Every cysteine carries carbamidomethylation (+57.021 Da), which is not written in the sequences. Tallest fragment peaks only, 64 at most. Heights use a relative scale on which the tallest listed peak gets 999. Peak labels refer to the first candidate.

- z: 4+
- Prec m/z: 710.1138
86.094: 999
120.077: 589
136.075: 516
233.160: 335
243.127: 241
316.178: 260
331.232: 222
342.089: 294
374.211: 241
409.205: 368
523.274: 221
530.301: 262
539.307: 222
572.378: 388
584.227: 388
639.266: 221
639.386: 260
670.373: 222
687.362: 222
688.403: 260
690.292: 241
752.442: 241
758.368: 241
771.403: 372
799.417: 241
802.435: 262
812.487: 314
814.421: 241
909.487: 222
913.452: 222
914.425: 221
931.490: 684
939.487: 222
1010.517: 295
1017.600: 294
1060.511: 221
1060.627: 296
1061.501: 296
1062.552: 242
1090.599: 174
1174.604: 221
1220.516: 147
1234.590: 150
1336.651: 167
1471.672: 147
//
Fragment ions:
86.094 → imm(L/I)
136.075 → imm(Y)
331.232 → y3
572.378 → y5
670.373 → y6-NH3
802.435 → y7
913.452 → y8-H2O
931.490 → y8
1060.511 → y9
1090.599 → b10
Assignment: GAQSPLIFLYVVDTCLEEDDLQALK [90%]
Mods: only the fixed ones | Formula: C127H201N29O42S | Theoretical neutral mass: 2836.4205 Da | Precursor error: +2.0 ppm | Explained intensity: 30% | Cleavages seen: 6 of 24 | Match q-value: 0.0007 | Protein's organism: Homo sapiens | Precursor neutral mass: 2836.426 Da | Residues whose order the peaks leave open: G1-Y10, V11-L16, L21-Q22, A23-K25

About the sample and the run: Origin (species): Homo sapiens. The digest was prepared with trypsin. The instrument in this experiment was TripleTOF 5600.